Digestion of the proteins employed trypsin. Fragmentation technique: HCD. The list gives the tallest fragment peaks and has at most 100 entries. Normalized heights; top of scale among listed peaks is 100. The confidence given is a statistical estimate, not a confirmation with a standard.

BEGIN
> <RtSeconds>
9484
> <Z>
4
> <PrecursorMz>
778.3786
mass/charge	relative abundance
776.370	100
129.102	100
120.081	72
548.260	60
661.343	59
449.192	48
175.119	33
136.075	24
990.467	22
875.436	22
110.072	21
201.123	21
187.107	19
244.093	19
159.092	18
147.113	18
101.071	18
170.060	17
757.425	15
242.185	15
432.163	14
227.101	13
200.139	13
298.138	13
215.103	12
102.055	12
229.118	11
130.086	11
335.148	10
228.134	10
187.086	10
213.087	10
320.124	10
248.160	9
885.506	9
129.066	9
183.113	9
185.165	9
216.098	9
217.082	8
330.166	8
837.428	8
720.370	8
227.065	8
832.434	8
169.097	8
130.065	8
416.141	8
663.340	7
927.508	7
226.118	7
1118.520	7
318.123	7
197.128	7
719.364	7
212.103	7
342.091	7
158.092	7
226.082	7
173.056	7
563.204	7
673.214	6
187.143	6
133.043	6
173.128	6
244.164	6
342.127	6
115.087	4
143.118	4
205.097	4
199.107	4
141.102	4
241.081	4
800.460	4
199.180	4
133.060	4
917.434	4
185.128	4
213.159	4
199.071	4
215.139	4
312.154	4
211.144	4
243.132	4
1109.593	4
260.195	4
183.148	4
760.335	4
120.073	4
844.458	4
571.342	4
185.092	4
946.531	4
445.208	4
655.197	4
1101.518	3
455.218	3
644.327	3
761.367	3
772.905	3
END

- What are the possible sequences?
  LKSELWKPEAFSQEFGDQDVDLVNC[Carbamidomethyl]R, probability 0.98

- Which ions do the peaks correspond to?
  y1 at 175.119, y2 at 335.148, y3 at 449.192, y4 at 548.260, y5 at 661.343, y6 at 776.370, y7 at 875.436, y8 at 990.467, y9 at 1118.520, b2 at 242.185, b5 at 571.342, b6 at 757.425, b13²⁺ at 772.905, b14²⁺ at 837.428, y1-NH3 at 158.092, y2-NH3 at 318.123, y3-NH3 at 432.163, int(GD) at 173.056, int(LV-CO) at 185.165, int(DV-CO) at 187.107, int(SE-H2O) at 199.071, int(PE-CO) at 199.107, int(DL-CO) at 201.123, int(FG) at 205.097, int(LV) at 213.159, int(DV) at 215.103, int(EL-CO) at 215.139, int(SQ) at 216.098, int(SE) at 217.082, int(PE) at 227.101, int(DL) at 229.118, int(EL) at 243.132, int(DQ) at 244.093, int(PEA) at 298.138, int(SEL-H2O) at 312.154, int(FGD) at 320.124, int(SEL) at 330.166, int(GDQD) at 416.141, int(PEAF) at 445.208, immonium Q at 101.071, immonium E at 102.055, immonium F at 120.081, immonium C(cam) at 133.043, immonium W at 159.092

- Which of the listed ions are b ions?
  b2, b5, b6, b13 and b14.